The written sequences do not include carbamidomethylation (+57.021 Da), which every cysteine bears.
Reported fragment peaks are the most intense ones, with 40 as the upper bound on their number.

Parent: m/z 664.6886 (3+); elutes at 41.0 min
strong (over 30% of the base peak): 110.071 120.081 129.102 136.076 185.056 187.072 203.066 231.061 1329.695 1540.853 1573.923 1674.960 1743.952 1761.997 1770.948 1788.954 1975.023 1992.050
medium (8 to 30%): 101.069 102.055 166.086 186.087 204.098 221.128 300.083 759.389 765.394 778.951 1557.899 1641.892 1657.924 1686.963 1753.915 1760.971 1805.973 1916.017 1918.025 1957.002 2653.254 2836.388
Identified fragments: 204.098: y(2) +QG, 1573.923: y(14), 1674.960: y(15) +T, 1761.997: y(16) +S, 231.061: b(2) +DD, 1540.853: b(14), 1641.892: b(15) +T, 1788.954: b(16) +F, 186.087: y(2)-H2O, 187.072: y(2)-NH3, 778.951: y(14)-NH3++, 1657.924: y(15)-NH3, 300.083: b(3)-H2O, 1770.948: b(16)-H2O, 203.066: a(2), 1760.971: a(16), 1992.050: precursor, 120.081: Imm-F
Sequence: DDSTGNVRKLVKVQTFQG (prob. 90%)
Error: +0.2 ppm | Intensity explained: 52% | Neutral mass: 1991.044 Da

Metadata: The sample material stems from Homo sapiens. Sample details: material: jejunum biopsy tissue; extract: peptides, guanidine HCl homogenate, acetonitrile precipitation, HLB solid phase extraction, reduced and alkylated. Measurement was carried out with no protease digestion. The experiment used Q Exactive as its mass spectrometer.